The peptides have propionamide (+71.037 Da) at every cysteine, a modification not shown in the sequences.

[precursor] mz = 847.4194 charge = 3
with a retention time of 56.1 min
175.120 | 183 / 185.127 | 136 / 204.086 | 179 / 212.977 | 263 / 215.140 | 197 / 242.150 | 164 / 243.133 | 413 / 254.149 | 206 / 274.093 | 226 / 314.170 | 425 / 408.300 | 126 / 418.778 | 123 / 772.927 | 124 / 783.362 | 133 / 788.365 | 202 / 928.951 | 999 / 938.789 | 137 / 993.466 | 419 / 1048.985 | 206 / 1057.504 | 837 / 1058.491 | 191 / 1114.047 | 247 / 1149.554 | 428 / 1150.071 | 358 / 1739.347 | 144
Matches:
- LEAIQEPLAAEREEGEESLAAER - 0.90
PTMs: none | Elemental formula: C106H174N30O42 | Explained intensity: 69% | Cleavages seen: 7 of 22 | Protein: Paralemmin 3 (PALM3, A0A3Q1LZW1) | Protein positions: 501-523 | Species: Bos taurus | Observed mass: 2539.236 Da | Order not fixed by the main ion series: L1-E2, P7-A9, A10-E22
Labelled peaks: 175.120 = y1 | 185.127 = internal AI | 215.140 = a2 | 242.150 = internal IQ | 243.133 = b2 | 314.170 = b3 | 788.365 = y14²⁺ | 928.951 = y17²⁺ | 993.466 = y18²⁺ | 1048.985 = y19-NH3²⁺ | 1057.504 = y19²⁺ | 1114.047 = y20²⁺ | 1149.554 = y21²⁺

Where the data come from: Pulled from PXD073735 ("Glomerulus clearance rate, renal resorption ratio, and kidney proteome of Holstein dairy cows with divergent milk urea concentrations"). The analysed material came from Bos taurus. Recorded for this sample: strain: German Holstein; material: kidney cortex and medulla; medium: total mixed ration, 15% crude protein. Peptides were generated by digestion with trypsin. Instrument: Q Exactive HF.